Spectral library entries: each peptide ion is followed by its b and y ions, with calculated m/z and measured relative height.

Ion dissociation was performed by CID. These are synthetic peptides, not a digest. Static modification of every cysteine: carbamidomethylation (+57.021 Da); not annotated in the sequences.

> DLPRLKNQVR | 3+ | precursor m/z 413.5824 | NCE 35
[
175.1190|7 <y1>
229.1183|36 <b2>
241.6397|6 <b4++>
258.6481|6 <y4++>
274.1874|7 <y2>
298.1818|1 <b5++>
322.6956|2 <y5++>
326.1711|1 <b3>
362.2292|2 <b6++>
379.2376|3 <y6++>
402.2459|29 <y3>
419.2507|2 <b7++>
457.2881|13 <y7++>
482.2722|2 <b4>
483.2800|2 <b8++>
505.8145|1000 <y8++>
516.2889|34 <y4>
532.8142|2 <b9++>
562.3566|3 <y9++>
595.3562|2 <b5>
644.3839|1 <y5>
723.4512|8 <b6>
757.4679|2 <y6>
837.4941|1 <b7>
]

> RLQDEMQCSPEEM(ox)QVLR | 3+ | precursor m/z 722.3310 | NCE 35
[
257.1426|2 <b4++>
270.1924|11 <b2>
288.2030|219 <y2>
321.6639|4 <b5++>
331.6863|11 <y5++>
387.1842|135 <b6++>
387.2714|135 <y3>
396.2076|34 <y6++>
398.2510|38 <b3>
451.2134|175 <b7++>
460.7289|11 <y7++>
509.2553|901 <y8++>
513.2780|33 <b4>
515.3300|118 <y4>
531.2288|224 <b8++>
552.7713|356 <y9++>
574.7448|855 <b9++>
623.2712|75 <b10++>
632.7867|337 <y10++>
642.3206|132 <b5>
662.3654|135 <y5>
687.7925|185 <b11++>
696.8159|124 <y11++>
752.3138|149 <b12++>
762.3362|44 <y12++>
773.3610|169 <b6>
791.4080|145 <y6>
825.8315|205 <b13++>
826.8575|29 <y13++>
884.3710|35 <y14++>
889.8608|163 <b14++>
901.4196|291 <b7>
920.4506|109 <y7>
939.3950|767 <b15++>
948.4003|4 <y15++>
995.9370|1000 <b16++>
1017.5034|953 <y8>
1061.4503|164 <b8>
1104.5354|250 <y9>
1148.4823|548 <b9>
1264.5660|88 <y10>
1374.5776|20 <b11>
1503.6202|9 <b12>
]

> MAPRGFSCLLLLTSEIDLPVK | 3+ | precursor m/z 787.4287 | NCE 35
[
246.1812|8 <y2>
257.1338|9 <b5++>
300.1376|12 <b3>
330.6679|8 <b6++>
343.2340|176 <y3>
374.1840|21 <b7++>
407.2395|14 <y7++>
454.1993|20 <b8++>
456.2387|127 <b4>
456.3181|127 <y4>
501.2793|13 <y9++>
510.7413|52 <b9++>
513.2602|25 <b5>
557.8214|38 <y10++>
567.2833|124 <b10++>
571.3450|111 <y5>
614.3634|70 <y11++>
623.8254|204 <b11++>
660.3286|51 <b6>
670.9054|63 <y12++>
680.3674|344 <b12++>
684.4291|142 <y6>
727.4474|69 <y13++>
730.8912|326 <b13++>
747.3607|86 <b7>
774.4073|72 <b14++>
807.4628|34 <y14++>
813.4716|129 <y7>
838.9286|102 <b15++>
895.4706|323 <b16++>
900.5037|183 <y8>
907.3913|24 <b8>
924.5130|36 <y16++>
952.9841|394 <b17++>
953.0237|394 <y17++>
1001.5513|355 <y9>
1009.5261|1000 <b18++>
1020.4753|99 <b9>
1031.0742|91 <y18++>
1058.0525|62 <b19++>
1079.6007|648 <y19++>
1107.5867|312 <b20++>
1114.6354|163 <y10>
1133.5594|38 <b10>
1227.7195|42 <y11>
1246.6436|34 <b11>
1340.8036|11 <y12>
1359.7275|18 <b12>
1460.7753|7 <b13>
1676.8499|3 <b15>
]

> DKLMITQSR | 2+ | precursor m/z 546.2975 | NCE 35
[
175.1190|24 <y1>
244.1292|144 <b2>
246.1323|6 <y4++>
262.1510|36 <y2>
301.1725|2 <b5++>
357.2133|222 <b3>
368.1945|5 <y6++>
390.2096|73 <y3>
424.7366|19 <y7++>
459.2417|12 <b8++>
488.7841|614 <y8++>
491.2572|442 <y4>
601.3378|182 <b5>
604.3413|519 <y5>
702.3855|36 <b6>
735.3818|1000 <y6>
830.4440|32 <b7>
848.4658|754 <y7>
917.4761|15 <b8>
976.5608|1 <y8>
]

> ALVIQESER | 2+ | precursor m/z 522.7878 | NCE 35
[
175.1190|57 <y1>
185.1284|343 <b2>
284.1969|585 <b3>
304.1616|82 <y2>
324.6510|34 <y5++>
381.1931|66 <y6++>
391.1936|213 <y3>
397.2809|271 <b4>
430.7273|527 <y7++>
487.2693|36 <y8++>
520.2361|1 <y4>
648.2947|808 <y5>
654.3821|105 <b6>
741.4141|57 <b7>
761.3788|1000 <y6>
860.4472|672 <y7>
870.4567|39 <b8>
973.5313|1 <y8>
]

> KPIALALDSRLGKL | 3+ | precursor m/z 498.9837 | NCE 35
[
170.1232|1 <b3++>
226.1550|17 <b2>
260.1969|12 <y2>
293.7054|1 <y5++>
297.7023|9 <b6++>
317.2183|11 <y3>
337.2214|419 <y6++>
339.2391|10 <b3>
394.7349|37 <y7++>
410.2762|14 <b4>
430.3024|17 <y4>
451.2769|35 <y8++>
455.2738|78 <b9++>
523.3602|280 <b5>
533.3244|26 <b10++>
543.3375|34 <y10++>
578.8561|100 <y11++>
586.4035|15 <y5>
589.8664|19 <b11++>
594.3973|59 <b6>
618.3771|50 <b12++>
635.3981|133 <y12++>
673.4355|85 <y6>
682.4246|209 <b13++>
683.9245|1000 <y13++>
707.4814|11 <b7>
788.4625|40 <y7>
822.5084|86 <b8>
901.5466|18 <y8>
909.5404|1 <b9>
972.5837|11 <y9>
1085.6677|2 <y10>
1156.7048|3 <y11>
1235.7471|1 <b12>
]

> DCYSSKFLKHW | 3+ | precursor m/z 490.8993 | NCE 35
[
205.0972|40 <y1>
276.0649|94 <b2>
292.1712|2 <y4++>
342.1561|48 <y2>
365.7054|24 <y5++>
371.1472|3 <b6++>
429.7529|10 <y6++>
439.1282|12 <b3>
444.6815|2 <b7++>
470.2510|46 <y3>
473.2689|38 <y7++>
516.7849|133 <y8++>
526.1602|7 <b4>
565.2710|4 <b9++>
583.3351|24 <y4>
598.3166|1000 <y9++>
613.1923|7 <b5>
633.8004|77 <b10++>
678.3319|47 <y10++>
730.4035|26 <y5>
741.2872|6 <b6>
858.4985|1 <y6>
888.3557|5 <b7>
945.5305|2 <y7>
1001.4397|6 <b8>
1032.5625|1 <y8>
1129.5347|10 <b9>
]

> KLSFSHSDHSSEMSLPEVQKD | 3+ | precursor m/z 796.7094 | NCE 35
[
242.1863|4 <b2>
245.1370|26 <y4++>
262.1397|83 <y2>
282.1630|17 <b5++>
329.2183|14 <b3>
350.6925|2 <b6++>
358.1847|24 <y6++>
390.1983|45 <y3>
394.2085|15 <b7++>
458.2427|26 <y8++>
476.2867|21 <b4>
489.2667|85 <y4>
520.2514|101 <b9++>
563.3188|118 <b5>
563.7675|118 <b10++>
588.2842|3 <y10++>
607.2834|93 <b11++>
618.3093|41 <y5>
631.8003|56 <y11++>
671.8047|238 <b12++>
675.3163|47 <y12++>
700.3777|101 <b6>
715.3621|736 <y6>
737.3250|295 <b13++>
743.8458|197 <y13++>
780.8410|231 <b14++>
787.4097|1000 <b7>
801.3593|9 <y14++>
828.4462|554 <y7>
837.3831|613 <b15++>
844.8752|31 <y15++>
885.9094|38 <b16++>
902.4366|121 <b8>
913.4047|60 <y16++>
915.4782|221 <y8>
950.4307|313 <b17++>
956.9207|57 <y17++>
999.9649|293 <b18++>
1030.4550|43 <y18++>
1039.4956|82 <b9>
1046.5187|176 <y9>
1063.9943|987 <b19++>
1073.9709|180 <y19++>
1126.5276|24 <b10>
1130.5129|388 <y20++>
1175.5613|48 <y10>
1213.5596|29 <b11>
1262.5933|54 <y11>
1342.6022|15 <b12>
1349.6254|75 <y12>
1473.6427|5 <b13>
1486.6842|3 <y13>
1560.6747|1 <b14>
1601.7112|1 <y14>
1673.7588|31 <b15>
1770.8115|2 <b16>
]